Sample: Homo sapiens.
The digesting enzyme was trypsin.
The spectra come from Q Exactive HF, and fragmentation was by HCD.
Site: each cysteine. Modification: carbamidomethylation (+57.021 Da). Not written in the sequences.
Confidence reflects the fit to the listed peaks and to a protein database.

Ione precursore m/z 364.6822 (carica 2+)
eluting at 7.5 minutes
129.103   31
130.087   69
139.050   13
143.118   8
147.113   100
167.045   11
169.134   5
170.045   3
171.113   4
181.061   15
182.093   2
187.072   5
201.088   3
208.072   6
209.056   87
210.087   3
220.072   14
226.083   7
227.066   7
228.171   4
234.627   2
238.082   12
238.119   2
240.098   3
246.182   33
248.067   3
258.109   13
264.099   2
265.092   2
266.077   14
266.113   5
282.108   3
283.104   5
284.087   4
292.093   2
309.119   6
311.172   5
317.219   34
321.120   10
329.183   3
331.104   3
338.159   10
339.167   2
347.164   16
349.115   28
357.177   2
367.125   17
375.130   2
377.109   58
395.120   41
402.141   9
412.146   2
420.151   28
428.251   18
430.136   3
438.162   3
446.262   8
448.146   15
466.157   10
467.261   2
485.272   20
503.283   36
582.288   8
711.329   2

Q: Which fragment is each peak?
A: y1 at 147.113 | y2 at 246.182 | y3 at 317.219 | y4 at 446.262 | y5 at 503.283 | b2 at 226.083 | b3 at 283.104 | b4 at 412.146 | y1-H2O at 129.103 | y1-NH3 at 130.087 | y2-H2O at 228.171 | y4-H2O at 428.251 | y5-H2O at 485.272 | b2-H2O at 208.072 | b2-NH3 at 209.056 | b3-H2O at 265.092 | b3-NH3 at 266.077 | b4-NH3 at 395.120 | b5-NH3 at 466.157 | internal AV-CO at 143.118 | internal AV at 171.113 | internal GE at 187.072 | internal EA at 201.088 | internal GEA-H2O at 240.098 | internal GEA at 258.109 | internal GEAV at 357.177

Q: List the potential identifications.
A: [-17.0265]-QNGEAVK - 99%

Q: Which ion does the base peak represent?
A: m/z 147.113: y1, the last residue (K), charge 1+.

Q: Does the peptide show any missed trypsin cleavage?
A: The peptide contains none.

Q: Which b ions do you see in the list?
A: b2, b3 and b4.

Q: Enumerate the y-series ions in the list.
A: y1, y2, y3, y4 and y5.